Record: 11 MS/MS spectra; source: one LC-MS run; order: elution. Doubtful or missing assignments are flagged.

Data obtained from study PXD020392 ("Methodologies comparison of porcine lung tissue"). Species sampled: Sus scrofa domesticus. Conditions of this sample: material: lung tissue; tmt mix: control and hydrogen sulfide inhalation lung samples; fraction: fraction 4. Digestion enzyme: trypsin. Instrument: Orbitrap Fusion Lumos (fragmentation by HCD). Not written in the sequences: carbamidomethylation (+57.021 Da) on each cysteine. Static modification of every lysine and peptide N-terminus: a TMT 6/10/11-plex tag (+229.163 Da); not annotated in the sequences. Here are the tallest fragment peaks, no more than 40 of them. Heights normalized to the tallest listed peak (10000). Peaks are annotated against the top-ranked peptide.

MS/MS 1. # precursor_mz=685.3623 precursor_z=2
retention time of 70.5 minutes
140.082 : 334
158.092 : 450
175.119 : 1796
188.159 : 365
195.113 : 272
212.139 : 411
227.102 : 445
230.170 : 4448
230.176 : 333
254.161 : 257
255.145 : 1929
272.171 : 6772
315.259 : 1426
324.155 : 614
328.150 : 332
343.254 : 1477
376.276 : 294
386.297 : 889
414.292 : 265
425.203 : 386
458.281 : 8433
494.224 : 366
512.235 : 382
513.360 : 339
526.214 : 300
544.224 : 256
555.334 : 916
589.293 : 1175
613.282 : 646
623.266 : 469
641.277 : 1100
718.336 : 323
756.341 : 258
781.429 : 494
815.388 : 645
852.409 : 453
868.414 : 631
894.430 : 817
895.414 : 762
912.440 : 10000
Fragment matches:
- 158.092: y1-NH3
- 175.119: y1
- 195.113: internal PP
- 227.102: internal PE
- 230.170: intact tag
- 254.161: y2-H2O
- 255.145: y2-NH3
- 272.171: y2
- 315.259: a1
- 324.155: internal PPE
- 328.150: internal PET
- 343.254: b1
- 425.203: internal PPET
- 458.281: b2
- 512.235: internal PPETS
- 544.224: internal PETSE
- 555.334: b3
- 589.293: y5
- 641.277: internal PPETSE
- 718.336: y6
- 781.429: b5
- 815.388: y7
- 894.430: y8-H2O
- 895.414: y8-NH3
- 912.440: y8
Candidates, best first:
1) LDPPETSEPR, probability 99%
Modified residues: only the fixed ones; Elemental formula: C56[13C]4H97N14[15N]O21; Precursor mass error: +0.9 ppm; Backbone bonds with an ion: 7 of 9

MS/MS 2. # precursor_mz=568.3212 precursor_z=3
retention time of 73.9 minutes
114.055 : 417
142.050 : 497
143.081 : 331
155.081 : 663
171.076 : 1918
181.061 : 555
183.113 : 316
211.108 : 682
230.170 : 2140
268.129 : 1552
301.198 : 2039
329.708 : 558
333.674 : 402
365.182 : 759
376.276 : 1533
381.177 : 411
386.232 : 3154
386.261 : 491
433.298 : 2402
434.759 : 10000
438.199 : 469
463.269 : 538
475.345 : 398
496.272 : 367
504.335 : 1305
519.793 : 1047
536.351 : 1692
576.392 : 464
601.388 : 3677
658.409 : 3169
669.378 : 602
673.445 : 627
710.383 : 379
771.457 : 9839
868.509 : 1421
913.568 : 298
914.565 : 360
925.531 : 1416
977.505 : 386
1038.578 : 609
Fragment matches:
- 230.170: intact tag
- 333.674: b4-H2O^2+
- 376.276: y1
- 475.345: y2
- 496.272: b2
- 576.392: y3
- 673.445: y4
Candidates, best first:
1) EHSTFQAPTVK, probability 90%
Modified residues: only the fixed ones; Elemental formula: C71[13C]8H125N17[15N]2O22; Precursor mass error: -2.2 ppm; Backbone bonds with an ion: 5 of 10

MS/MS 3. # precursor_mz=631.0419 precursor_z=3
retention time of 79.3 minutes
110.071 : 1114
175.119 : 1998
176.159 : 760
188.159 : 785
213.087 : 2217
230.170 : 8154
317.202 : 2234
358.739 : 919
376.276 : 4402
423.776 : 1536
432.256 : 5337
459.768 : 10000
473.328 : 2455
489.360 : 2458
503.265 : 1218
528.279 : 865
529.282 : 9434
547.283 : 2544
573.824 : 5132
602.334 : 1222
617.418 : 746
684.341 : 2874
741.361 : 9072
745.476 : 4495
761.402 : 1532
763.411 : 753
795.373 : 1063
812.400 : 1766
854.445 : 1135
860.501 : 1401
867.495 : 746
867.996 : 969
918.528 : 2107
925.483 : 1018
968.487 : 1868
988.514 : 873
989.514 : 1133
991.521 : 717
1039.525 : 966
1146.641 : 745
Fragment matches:
- 230.170: intact tag
- 376.276: y1
- 489.360: y2
- 602.334: b6^2+
- 617.418: y3
Candidates, best first:
1) KQEEETAQLK, probability 98%
Modified residues: only the fixed ones; Elemental formula: C74[13C]12H146N17[15N]3O26; Precursor mass error: +0.4 ppm; Backbone bonds with an ion: 4 of 9
Apparently also in the isolation window: SPDPDLNLQHDGTVR (3+), giving y1 175.119, y4 432.256, b3 529.282, y5 547.283, y6 684.341, b5 741.361, y7 812.400, b6 854.445, y8 925.483, b7 968.487, y9 1039.525

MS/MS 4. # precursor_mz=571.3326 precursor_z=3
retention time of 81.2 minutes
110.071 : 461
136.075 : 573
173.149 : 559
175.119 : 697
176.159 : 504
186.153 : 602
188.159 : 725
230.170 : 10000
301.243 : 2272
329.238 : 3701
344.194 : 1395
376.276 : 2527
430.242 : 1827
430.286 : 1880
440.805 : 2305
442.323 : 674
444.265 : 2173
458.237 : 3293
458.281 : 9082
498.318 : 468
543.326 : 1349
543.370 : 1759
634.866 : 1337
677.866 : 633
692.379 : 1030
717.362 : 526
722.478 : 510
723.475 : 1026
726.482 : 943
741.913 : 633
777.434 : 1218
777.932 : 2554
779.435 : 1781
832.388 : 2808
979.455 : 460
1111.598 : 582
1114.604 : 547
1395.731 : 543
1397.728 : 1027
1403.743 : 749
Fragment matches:
- 230.170: intact tag
- 301.243: a1
- 329.238: b1
- 376.276: y1
- 440.805: y3^2+
- 444.265: b2
- 498.318: y4^2+
- 634.866: y7^2+
- 692.379: y8^2+
- 717.362: b5
- 832.388: b6
- 979.455: b7
Candidates, best first:
1) VDGSEDFKK, probability 99%
Modified residues: only the fixed ones; Elemental formula: C68[13C]12H129N14[15N]3O23; Precursor mass error: -0.1 ppm; Backbone bonds with an ion: 6 of 8

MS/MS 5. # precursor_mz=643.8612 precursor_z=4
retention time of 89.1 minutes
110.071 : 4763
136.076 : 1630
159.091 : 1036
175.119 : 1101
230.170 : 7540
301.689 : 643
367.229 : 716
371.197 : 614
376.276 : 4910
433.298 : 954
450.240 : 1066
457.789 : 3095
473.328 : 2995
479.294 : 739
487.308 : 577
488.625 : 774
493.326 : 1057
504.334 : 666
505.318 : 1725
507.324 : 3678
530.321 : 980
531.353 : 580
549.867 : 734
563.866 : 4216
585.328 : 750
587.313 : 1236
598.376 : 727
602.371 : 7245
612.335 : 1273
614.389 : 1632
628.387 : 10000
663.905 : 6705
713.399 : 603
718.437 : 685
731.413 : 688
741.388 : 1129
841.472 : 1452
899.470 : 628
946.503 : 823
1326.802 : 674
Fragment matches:
- 110.071: immonium H
- 136.076: immonium Y
- 230.170: intact tag
- 301.689: y3^2+
- 376.276: y1
- 457.789: b4^2+
- 487.308: y2-H2O
- 488.625: b9^3+
- 505.318: y2
- 507.324: b5^2+
- 563.866: b6^2+
- 602.371: y3
- 628.387: b7^2+
- 663.905: b8^2+
- 713.399: y4-H2O
- 731.413: y4
- 946.503: y7
- 1326.802: b8
Candidates, best first:
1) TKPEVLEAHYGSAEPEK, probability 99%
Modified residues: only the fixed ones; Elemental formula: C107[13C]12H189N24[15N]3O35; Precursor mass error: +0.2 ppm; Backbone bonds with an ion: 11 of 16

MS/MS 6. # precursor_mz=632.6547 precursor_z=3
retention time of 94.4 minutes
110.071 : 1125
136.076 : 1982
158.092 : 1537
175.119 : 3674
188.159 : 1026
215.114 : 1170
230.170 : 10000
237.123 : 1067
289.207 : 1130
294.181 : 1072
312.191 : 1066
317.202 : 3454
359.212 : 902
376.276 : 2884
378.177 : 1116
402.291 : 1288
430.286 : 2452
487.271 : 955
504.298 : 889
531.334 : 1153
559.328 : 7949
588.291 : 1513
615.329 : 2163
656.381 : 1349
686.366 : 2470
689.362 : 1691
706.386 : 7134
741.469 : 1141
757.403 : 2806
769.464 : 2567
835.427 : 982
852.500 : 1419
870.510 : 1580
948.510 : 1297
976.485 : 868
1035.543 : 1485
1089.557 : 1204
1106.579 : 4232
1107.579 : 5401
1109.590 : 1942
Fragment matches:
- 158.092: y1-NH3
- 175.119: y1
- 230.170: intact tag
- 359.212: b1
- 487.271: b2
- 588.291: y5-CH4SO
- 615.329: b3
- 686.366: b4
- 757.403: b5
- 976.485: y9-CH4SO
Candidates, best first:
1) EQQAAVTSSIM[Oxidation]QAMR, probability 80%
2) EQQAAVTSSIMQAM[Oxidation]R, probability 10%
Apparently also in the isolation window: SIEPLTYGR (2+), giving b2 430.286, b3 559.328, b4 656.381, y6 706.386, b5 769.464, y7 835.427, b6 870.510, y8 948.510

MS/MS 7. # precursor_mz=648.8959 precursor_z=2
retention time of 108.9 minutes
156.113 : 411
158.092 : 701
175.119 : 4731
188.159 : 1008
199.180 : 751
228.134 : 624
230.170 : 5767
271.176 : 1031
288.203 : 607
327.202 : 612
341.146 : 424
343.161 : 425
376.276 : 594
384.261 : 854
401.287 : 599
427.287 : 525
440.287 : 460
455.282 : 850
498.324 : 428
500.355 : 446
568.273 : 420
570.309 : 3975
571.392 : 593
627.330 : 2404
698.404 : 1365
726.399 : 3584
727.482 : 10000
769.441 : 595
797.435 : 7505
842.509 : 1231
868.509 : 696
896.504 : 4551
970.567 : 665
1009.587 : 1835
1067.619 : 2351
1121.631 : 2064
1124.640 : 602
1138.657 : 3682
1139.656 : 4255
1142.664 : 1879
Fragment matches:
- 158.092: y1-NH3
- 175.119: y1
- 228.134: internal GVA
- 230.170: intact tag
- 271.176: y2-NH3
- 288.203: y2
- 327.202: internal GVAV
- 343.161: internal DGVA
- 384.261: y3-NH3
- 401.287: y3
- 427.287: a2
- 455.282: b2
- 500.355: y4
- 570.309: b3
- 571.392: y5
- 627.330: b4
- 698.404: a5
- 726.399: b5
- 727.482: y7
- 769.441: a6
- 797.435: b6
- 842.509: y8
- 868.509: a7
- 896.504: b7
- 970.567: y9
- 1009.587: b8
Candidates, best first:
1) PQDGVAVLIR, probability 90%
Modified residues: only the fixed ones; Elemental formula: C55[13C]4H102N15[15N]O16; Precursor mass error: +0.6 ppm; Backbone bonds with an ion: 9 of 9

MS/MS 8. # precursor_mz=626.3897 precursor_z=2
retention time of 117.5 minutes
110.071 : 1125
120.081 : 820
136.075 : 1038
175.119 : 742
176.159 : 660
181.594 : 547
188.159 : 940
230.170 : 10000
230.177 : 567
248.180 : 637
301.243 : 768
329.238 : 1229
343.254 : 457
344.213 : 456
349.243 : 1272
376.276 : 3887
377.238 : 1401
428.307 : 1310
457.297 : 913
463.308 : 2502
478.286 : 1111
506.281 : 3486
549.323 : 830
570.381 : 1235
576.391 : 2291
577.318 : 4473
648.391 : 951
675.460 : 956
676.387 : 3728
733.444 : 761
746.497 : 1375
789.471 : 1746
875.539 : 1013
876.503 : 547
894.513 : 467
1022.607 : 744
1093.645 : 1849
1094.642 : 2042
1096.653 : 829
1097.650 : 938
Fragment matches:
- 120.081: immonium F
- 230.170: intact tag
- 349.243: a1
- 376.276: y1
- 377.238: b1
- 463.308: y2
- 478.286: a2
- 506.281: b2
- 549.323: a3
- 576.391: y3
- 577.318: b3
- 648.391: a4
- 675.460: y4
- 676.387: b4
- 746.497: y5
- 789.471: b5
- 875.539: y6
- 876.503: b6
Candidates, best first:
1) FEAVLSK, probability 99%
Modified residues: only the fixed ones; Elemental formula: C53[13C]8H100N10[15N]2O15; Precursor mass error: +0.7 ppm; Backbone bonds with an ion: 6 of 6

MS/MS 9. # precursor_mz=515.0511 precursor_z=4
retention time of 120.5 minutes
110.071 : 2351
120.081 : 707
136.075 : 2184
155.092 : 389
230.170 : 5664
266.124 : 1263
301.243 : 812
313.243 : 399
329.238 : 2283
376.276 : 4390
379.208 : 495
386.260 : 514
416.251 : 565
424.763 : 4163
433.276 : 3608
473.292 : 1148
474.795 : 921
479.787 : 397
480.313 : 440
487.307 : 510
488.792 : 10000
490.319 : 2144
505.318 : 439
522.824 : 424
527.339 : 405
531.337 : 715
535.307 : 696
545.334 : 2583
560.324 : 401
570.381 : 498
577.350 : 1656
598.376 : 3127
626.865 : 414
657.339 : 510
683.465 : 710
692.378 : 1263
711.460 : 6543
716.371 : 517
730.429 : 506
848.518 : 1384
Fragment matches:
- 110.071: immonium H
- 136.075: immonium Y
- 230.170: intact tag
- 266.124: internal HQ
- 301.243: a1
- 329.238: b1
- 376.276: y1
- 379.208: internal IHQ
- 424.763: b6^2+
- 473.292: y2-NH3
- 479.787: b7-H2O^2+
- 488.792: b7^2+
- 490.319: y2
- 527.339: b3
- 545.334: b8^2+
- 560.324: y3-NH3
- 570.381: a4
- 577.350: y3
- 598.376: b4
- 626.865: b9^2+
- 683.465: a5
- 692.378: y4
- 711.460: b5
- 848.518: b6
Candidates, best first:
1) VPTAIHQLYLDSNK, probability 99%
Modified residues: only the fixed ones; Elemental formula: C88[13C]8H155N21[15N]2O26; Precursor mass error: +1.5 ppm; Backbone bonds with an ion: 12 of 13

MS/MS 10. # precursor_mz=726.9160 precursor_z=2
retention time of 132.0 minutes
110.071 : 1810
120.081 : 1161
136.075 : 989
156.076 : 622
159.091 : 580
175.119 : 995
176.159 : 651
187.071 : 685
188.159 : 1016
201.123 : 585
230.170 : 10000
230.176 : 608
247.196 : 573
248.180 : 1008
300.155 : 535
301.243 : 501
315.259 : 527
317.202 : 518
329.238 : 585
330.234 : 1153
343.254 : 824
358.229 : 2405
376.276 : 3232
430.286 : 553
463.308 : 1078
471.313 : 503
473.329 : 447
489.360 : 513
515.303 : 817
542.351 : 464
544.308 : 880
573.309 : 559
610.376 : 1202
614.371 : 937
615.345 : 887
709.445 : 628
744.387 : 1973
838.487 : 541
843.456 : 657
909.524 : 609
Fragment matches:
- 120.081: immonium F
- 159.091: immonium W
- 230.170: intact tag
- 300.155: internal AEV
- 330.234: a1
- 358.229: b1
- 376.276: y1
- 463.308: y2
- 544.308: b2
- 610.376: y3
- 615.345: b3
- 709.445: y4
- 744.387: b4
- 838.487: y5
- 843.456: b5
- 909.524: y6
Candidates, best first:
1) QWAEVFSK, probability 99%
Modified residues: only the fixed ones; Elemental formula: C63[13C]8H107N13[15N]2O17; Precursor mass error: -0.3 ppm; Backbone bonds with an ion: 7 of 7

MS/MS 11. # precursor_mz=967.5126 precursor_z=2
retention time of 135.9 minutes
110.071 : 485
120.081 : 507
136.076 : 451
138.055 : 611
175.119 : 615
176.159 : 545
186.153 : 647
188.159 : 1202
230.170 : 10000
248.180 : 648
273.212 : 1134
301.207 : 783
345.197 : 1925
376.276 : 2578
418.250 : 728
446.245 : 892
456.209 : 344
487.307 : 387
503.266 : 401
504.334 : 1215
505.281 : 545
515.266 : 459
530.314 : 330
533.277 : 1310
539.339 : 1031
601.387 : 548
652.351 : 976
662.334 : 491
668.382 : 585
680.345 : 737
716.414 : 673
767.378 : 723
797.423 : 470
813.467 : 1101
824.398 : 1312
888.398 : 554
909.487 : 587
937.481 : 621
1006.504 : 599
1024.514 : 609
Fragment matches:
- 120.081: immonium F
- 136.076: immonium Y
- 230.170: intact tag
- 345.197: b1
- 376.276: y1
- 418.250: a2
- 446.245: b2
- 505.281: a3
- 515.266: b3-H2O
- 533.277: b3
- 539.339: y2
- 652.351: a4
- 662.334: b4-H2O
- 668.382: y3
- 680.345: b4
- 767.378: b5
- 797.423: y4
- 824.398: b6
- 909.487: a7
- 937.481: b7
- 1006.504: b8-H2O
- 1024.514: b8
Candidates, best first:
1) DTSFSGLSLEEYK, probability 99%
Modified residues: only the fixed ones; Elemental formula: C81[13C]8H138N16[15N]2O29; Precursor mass error: +1.0 ppm; Backbone bonds with an ion: 12 of 12